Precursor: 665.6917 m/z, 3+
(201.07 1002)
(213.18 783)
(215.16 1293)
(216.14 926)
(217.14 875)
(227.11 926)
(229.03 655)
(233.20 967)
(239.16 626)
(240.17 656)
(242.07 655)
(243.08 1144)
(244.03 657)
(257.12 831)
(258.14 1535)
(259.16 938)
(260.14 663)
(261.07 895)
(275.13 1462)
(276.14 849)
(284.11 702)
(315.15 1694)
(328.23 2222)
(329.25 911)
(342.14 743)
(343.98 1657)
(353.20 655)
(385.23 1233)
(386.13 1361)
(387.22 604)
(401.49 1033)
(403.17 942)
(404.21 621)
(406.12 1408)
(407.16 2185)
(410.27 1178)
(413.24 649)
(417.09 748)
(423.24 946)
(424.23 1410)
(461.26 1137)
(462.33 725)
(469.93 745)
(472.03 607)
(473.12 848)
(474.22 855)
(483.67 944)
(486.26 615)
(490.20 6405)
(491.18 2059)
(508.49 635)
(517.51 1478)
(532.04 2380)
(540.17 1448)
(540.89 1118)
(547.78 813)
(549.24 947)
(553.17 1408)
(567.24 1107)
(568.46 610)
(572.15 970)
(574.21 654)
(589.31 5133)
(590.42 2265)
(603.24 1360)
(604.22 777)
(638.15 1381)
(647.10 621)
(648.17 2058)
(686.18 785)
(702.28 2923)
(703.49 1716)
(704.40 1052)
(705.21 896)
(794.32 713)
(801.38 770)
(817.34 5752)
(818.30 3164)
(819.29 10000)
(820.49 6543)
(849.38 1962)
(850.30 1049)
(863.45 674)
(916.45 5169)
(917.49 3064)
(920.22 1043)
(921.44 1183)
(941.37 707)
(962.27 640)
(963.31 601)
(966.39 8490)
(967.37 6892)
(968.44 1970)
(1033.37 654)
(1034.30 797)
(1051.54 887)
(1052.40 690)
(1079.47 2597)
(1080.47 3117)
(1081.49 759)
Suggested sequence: RFLDATDFIVDLVSQQK
ID confidence: 0.99
Elemental formula: C90H143N23O28
Calculated mass: 1994.0473 Da
Error: +3.0 ppm
Explained intensity: 48%
Bonds covered: 12 of 16
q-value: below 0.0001
Protein match: Antilisterial bacteriocin subtilosin biosynthesis protein AlbE (albE, P71007)
Protein positions: 165-181
Species: Bacillus subtilis
Matched peaks:
819.29	b(7)
966.39	b(8)
820.49	b(7) iso1
490.20	y(4)
817.34	y(7)
916.45	y(8)
589.31	y(5)
818.30	y(7) iso1
917.49	y(8) iso1
702.28	y(6)
1079.47	b(9)
590.42	y(5) iso1
491.18	y(4) iso1
275.13	y(2)
540.17	b(9)++
386.13	y(3)-NH3
603.24	b(5)
410.27	b(7)++
920.22	y(16)++
483.67	b(8)++
403.17	y(3)
473.12	y(4)-NH3
257.12	y(2)-H2O
801.38	b(7)-H2O
417.09	b(3)

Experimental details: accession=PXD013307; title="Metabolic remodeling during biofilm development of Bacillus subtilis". Biological source: Bacillus subtilis subsp. subtilis NCIB 3610 = ATCC 6051 = DSM 10. Sample details: strain: NCIB 3610; material: pellicle biofilm cells; time: 32 h. Digestion was done with trypsin. Fragmentation was done with HCD. Expect fragment mass errors of up to 0.5 m/z.